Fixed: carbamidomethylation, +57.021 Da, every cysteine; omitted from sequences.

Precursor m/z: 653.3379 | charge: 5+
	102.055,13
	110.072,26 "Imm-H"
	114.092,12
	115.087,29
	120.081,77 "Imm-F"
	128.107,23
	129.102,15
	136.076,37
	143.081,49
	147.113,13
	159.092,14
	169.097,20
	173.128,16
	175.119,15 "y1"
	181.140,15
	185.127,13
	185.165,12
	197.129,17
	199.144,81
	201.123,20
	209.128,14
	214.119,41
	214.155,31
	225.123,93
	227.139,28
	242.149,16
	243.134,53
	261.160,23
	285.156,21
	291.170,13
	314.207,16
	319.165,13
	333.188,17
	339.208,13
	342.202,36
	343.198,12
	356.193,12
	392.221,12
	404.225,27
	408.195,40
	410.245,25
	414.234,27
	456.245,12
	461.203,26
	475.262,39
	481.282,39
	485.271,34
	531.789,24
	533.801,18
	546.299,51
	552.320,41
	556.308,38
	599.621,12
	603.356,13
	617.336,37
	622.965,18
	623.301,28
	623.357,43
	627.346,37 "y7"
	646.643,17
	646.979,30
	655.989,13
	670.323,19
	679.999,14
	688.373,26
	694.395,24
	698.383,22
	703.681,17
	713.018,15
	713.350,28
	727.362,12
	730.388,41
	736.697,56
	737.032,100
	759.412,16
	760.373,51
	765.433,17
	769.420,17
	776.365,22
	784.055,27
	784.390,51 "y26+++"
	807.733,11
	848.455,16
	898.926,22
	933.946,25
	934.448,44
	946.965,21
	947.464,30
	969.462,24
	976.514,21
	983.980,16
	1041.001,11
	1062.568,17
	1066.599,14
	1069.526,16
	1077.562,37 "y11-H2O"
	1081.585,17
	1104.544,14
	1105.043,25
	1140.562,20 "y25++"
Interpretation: SATAPAIATAGAGAAAAGSGSNSQLLHFSPAAAPAAR
Confidence in the match: uncertain
Not ruled out: none found
Measured neutral mass: 3261.653 Da

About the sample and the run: Material from Homo sapiens was analysed. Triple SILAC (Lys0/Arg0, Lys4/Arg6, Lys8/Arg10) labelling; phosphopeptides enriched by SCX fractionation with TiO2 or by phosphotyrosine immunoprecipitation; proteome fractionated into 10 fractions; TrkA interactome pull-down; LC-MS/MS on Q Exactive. Recorded for this sample: strain: SH-SY5Y; material: cells; genotype: tetracycline-inducible TrkA expression, induced; treatment: NGF, unstimulated control (SILAC mix); method: Q Exactive, triple SILAC labelling; extract: whole proteome, fractionated; silac time points: 0, 24, 48 h; fraction: F9. Peptide fragmentation: HCD.